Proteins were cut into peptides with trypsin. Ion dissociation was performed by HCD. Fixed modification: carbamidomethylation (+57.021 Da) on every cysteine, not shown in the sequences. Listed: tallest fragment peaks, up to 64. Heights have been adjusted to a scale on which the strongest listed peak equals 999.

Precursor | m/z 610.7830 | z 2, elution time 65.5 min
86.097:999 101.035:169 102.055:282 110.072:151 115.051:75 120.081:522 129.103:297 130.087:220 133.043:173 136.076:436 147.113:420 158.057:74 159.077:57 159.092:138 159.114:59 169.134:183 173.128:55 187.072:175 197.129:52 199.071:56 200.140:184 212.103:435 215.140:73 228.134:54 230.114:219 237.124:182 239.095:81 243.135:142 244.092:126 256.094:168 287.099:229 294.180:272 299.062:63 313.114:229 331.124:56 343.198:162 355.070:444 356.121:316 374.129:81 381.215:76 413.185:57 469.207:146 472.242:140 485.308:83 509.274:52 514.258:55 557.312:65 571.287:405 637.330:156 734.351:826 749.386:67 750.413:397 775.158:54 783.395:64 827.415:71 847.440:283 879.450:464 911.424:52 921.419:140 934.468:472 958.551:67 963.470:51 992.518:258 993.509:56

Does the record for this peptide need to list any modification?
The answer is yes: carbamylation on the N-terminus.

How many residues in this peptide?
Residue count: 11.

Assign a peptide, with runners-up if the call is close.
[+43.0058]-GGESIYGGYFK, near certain, 99%

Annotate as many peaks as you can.
86.097	Imm-L/I
101.035	b1
102.055	Imm-E
115.051	int. GG
120.081	Imm-F
129.103	y1-H2O
130.087	y1-NH3
136.076	Imm-Y
147.113	y1
158.057	b2
159.077	int. GE-CO
187.072	int. GE
287.099	b3
294.180	y2
356.121	b4-H2O
374.129	b4
469.207	b5-H2O
514.258	y4
571.287	y5
734.351	y6
847.440	y7
934.468	y8

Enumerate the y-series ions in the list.
y1, y2, y4, y5, y6, y7 and y8.

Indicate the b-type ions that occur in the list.
b1, b2, b3 and b4.